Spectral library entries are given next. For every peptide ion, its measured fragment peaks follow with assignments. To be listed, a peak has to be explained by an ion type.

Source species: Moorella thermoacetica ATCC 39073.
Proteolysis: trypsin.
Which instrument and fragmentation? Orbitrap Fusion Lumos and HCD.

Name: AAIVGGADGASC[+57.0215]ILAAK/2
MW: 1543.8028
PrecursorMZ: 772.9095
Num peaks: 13
129.103 17 y1-H2O
256.166 71 b3
289.186 12 y3
402.271 15 y4
762.420 12 y7
833.458 11 y8
890.473 26 y9
1005.501 56 y10
1076.531 14 y11
1133.557 29 y12
1172.568 8 y13-H2O
1190.586 100 y13
1289.641 26 y14
ID confidence: 0.99